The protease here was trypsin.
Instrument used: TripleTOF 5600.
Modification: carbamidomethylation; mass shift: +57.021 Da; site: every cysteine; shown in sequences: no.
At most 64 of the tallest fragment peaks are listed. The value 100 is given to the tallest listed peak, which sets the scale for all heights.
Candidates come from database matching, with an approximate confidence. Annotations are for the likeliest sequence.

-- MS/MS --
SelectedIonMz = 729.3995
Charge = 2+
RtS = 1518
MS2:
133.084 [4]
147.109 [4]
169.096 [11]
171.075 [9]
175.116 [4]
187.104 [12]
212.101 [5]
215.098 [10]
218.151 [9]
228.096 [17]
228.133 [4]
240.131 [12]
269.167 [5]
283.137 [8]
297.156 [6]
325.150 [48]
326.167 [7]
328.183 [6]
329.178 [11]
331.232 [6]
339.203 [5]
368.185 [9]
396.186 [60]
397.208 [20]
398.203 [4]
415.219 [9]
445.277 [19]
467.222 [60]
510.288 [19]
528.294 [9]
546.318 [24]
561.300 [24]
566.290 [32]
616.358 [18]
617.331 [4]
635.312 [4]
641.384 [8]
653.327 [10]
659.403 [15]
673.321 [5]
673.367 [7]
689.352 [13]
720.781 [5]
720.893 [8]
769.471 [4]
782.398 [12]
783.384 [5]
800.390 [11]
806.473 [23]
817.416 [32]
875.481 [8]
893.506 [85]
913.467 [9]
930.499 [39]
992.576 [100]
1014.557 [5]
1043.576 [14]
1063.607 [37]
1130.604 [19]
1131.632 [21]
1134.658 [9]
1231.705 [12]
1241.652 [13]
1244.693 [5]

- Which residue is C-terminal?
  R, that is, arginine.

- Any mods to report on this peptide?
  No reportable modification.

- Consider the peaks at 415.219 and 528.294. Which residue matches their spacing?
  The distance between the peaks is 113.075, which fits the residue mass of leucine or isoleucine (L/I), 113.084.

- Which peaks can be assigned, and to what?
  [(175.116, "y1 +R"), (561.300, "y5"), (689.352, "y6 +Q"), (817.416, "y7 +Q"), (930.499, "y8 +L"), (1043.576, "y9 +L"), (1130.604, "y10 +S"), (215.098, "b2 +DV"), (328.183, "b3 +L"), (415.219, "b4 +S"), (528.294, "b5 +L"), (641.384, "b6 +L"), (800.390, "y7-NH3"), (913.467, "y8-NH3"), (397.208, "b4-H2O"), (510.288, "b5-H2O"), (187.104, "a2"), (720.893, "precursor-NH3²⁺")]

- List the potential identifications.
  1. DVLSLLQQGLTDR [99%]